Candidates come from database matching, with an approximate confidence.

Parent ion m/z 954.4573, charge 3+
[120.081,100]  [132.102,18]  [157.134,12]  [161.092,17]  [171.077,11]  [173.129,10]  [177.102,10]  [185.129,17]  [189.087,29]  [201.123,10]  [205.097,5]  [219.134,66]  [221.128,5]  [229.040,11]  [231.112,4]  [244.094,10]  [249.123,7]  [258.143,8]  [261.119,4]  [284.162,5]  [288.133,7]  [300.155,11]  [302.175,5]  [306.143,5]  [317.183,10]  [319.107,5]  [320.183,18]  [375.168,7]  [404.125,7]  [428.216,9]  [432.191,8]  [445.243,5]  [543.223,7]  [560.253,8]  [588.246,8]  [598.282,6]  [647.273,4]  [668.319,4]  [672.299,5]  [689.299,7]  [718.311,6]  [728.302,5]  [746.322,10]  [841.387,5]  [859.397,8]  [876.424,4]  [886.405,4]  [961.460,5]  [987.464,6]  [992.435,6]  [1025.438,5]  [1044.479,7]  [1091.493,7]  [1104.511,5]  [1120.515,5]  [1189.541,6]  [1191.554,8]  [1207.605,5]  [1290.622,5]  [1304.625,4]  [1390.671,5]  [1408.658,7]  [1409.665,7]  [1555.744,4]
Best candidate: LADQC(+57.02)TGLQGFLVFHSFGGGTGSGFTSL
ID confidence: 99%
Mods: carbamidomethylation on C5
Chemical formula: C128H189N33O40S
Error: +0.4 ppm
Bonds covered: 16 of 27
Observed mass: 2860.350 Da
Specificity: one end was not made by the enzyme
Annotated peaks: 120.081 imm. F; 132.102 y1; 157.134 a2; 161.092 internal TS-CO; 171.077 internal TS-H2O; 177.102 internal GF-CO; 185.129 b2; 189.087 internal TS; 201.123 y2-H2O; 205.097 internal GF; 219.134 y2; 221.128 internal FT-CO; 231.112 internal FT-H2O; 244.094 internal DQ; 249.123 internal FT; 288.133 internal GFT-H2O; 300.155 b3; 302.175 y3-H2O; 306.143 internal GFT; 319.107 internal C(+57.02)TG; 320.183 y3; 404.125 internal DQC(+57.02); 428.216 b4; 432.191 internal C(+57.02)TGL; 560.253 a5; 588.246 b5; 668.319 y7; 689.299 b6; 728.302 b7-H2O; 746.322 b7; 841.387 b8-H2O; 859.397 b8; 961.460 b17²⁺; 987.464 b9; 1044.479 b10; 1189.541 b24-NH3²⁺; 1191.554 b11; 1304.625 b12

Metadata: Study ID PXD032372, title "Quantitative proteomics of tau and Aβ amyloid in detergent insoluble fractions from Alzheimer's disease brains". Source species: Homo sapiens. Conditions of this sample: material: frontal cortex; clinical group: Alzheimer's disease. The protease here was trypsin. Tandem mass spectra were obtained on Orbitrap Eclipse by means of HCD fragmentation.